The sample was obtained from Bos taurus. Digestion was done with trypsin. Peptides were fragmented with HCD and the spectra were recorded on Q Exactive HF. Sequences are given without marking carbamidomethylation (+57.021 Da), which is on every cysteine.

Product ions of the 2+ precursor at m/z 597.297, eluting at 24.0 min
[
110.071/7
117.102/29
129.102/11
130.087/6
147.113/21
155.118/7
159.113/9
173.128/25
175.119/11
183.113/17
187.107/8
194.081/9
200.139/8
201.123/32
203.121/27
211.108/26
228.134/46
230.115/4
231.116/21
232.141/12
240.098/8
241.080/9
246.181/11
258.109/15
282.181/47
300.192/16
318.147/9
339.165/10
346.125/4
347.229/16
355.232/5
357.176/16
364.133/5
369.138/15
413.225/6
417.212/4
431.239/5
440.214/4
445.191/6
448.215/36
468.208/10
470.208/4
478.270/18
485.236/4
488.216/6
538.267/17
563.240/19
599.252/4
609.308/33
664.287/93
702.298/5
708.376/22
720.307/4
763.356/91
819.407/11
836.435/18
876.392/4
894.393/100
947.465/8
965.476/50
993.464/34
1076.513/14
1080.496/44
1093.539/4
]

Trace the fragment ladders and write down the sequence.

Precursor m/z 597.297 at 2+ works out to 1192.579 Da neutral mass.

From the C-terminus, the y series, with water plus one proton (19.018) as its origin:
y1 175.119: +156.101 = R
y2 232.141: +57.022 = G
y4 448.215: +216.074 = a gap (could be D + T, or E + S, in either order)
y5 563.240: +115.025 = D
y6 664.287: +101.047 = T
y7 763.356: +99.069 = V
y8 894.393: +131.037 = M
y9 993.464: +99.071 = V
y10 1080.496: +87.032 = S
Going from the last y ion to the whole peptide (MH+): 113.09 = L/I

The b series is read from the N-terminus and starts from a proton (1.007):
b2 201.123: +200.116 = a gap (could be L/I + S, or T + V, in either order)
b3 300.192: +99.069 = V

Reading, N- to C-terminus: LSVMVTD<gap 216.074>GR (unresolved stretches are given as masses). Mass does not tell L from I, so L stands for either.

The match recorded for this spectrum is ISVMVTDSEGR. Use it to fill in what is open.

SE weighs 216.075, for the gap of 216.074.
Its calculated mass is 1192.576 Da, and the precursor gives 1192.579.

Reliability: high, 99%
Fragment annotation:
| m/z | ion |
|---|---|
| 175.12 | y1 +R |
| 232.14 | y2 +G |
| 448.22 | y4 +SE |
| 563.24 | y5 +D |
| 664.29 | y6 +T |
| 763.36 | y7 +V |
| 894.39 | y8 +M |
| 993.46 | y9 +V |
| 1080.50 | y10 +S |
| 201.12 | b2 +IS |
| 300.19 | b3 +V |
| 876.39 | y8-H2O |
| 183.11 | b2-H2O |
| 282.18 | b3-H2O |
| 413.23 | b4-H2O |
| 173.13 | a2 |
| 159.11 | internal-SV-CO |
| 187.11 | internal-SV |
| 203.12 | internal-VM-CO |
| 231.12 | internal-VM |
| 318.15 | internal-SVM |
Likely co-fragmented peptide: VQEQVMMTVK, 2+, precursor 596.81. Ions: y1 147.11, b2 228.13, y2 246.18, y3 347.23, b3 357.18, y4 478.27, b4 485.24, y5 609.31, y6 708.38, y7 836.44, y8 965.48, y9 1093.54